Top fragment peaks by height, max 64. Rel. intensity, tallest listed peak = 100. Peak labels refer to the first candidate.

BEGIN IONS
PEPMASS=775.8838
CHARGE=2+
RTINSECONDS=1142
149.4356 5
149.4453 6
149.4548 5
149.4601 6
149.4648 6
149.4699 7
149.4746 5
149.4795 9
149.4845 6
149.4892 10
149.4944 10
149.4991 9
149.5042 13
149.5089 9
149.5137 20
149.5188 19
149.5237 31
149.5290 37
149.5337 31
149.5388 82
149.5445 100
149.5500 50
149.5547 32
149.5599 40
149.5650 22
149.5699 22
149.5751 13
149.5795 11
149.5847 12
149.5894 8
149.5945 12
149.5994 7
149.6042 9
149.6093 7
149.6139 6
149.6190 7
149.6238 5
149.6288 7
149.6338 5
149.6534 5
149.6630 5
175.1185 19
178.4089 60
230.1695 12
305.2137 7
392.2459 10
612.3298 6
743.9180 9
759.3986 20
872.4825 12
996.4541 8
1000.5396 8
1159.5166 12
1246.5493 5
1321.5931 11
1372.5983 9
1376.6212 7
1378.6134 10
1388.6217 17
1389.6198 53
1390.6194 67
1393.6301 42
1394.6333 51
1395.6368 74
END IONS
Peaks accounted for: 175.1185 (y1) | 996.4541 (y8) | 1159.5166 (y9) | 392.2459 (b1) | 612.3298 (b3) | 759.3986 (b4) | 872.4825 (b5) | 1000.5396 (b6) | 305.2137 (intact tag)
Sequence: (tmtpro)-SYGFIQC(cam)SER (90%)
Modifications: a TMTpro tag on the N-terminus and carbamidomethylation on C7
Molecular formula: C61[13C]7H104N16[15N]2O21S
Precursor mass error: +0.7 ppm
Intensity explained: 8%
Cleavages seen: 7 of 9
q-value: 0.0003
Protein's organism: Homo sapiens
Observed mass: 1549.753 Da

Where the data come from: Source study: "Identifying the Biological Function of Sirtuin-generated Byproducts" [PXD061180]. The sample derives from Homo sapiens. Recorded for this sample: strain: HCT116; material: cell lysate; extract: soluble fraction after 48-58 °C heat gradient; multiplexed treatments: water control, O-acetyl-ADP-ribose, ADP-ribose, nicotinamide, NAD, AMP (1 mM each). Proteolytic enzyme: trypsin. Note that the data were acquired on Orbitrap Fusion Lumos with HCD fragmentation.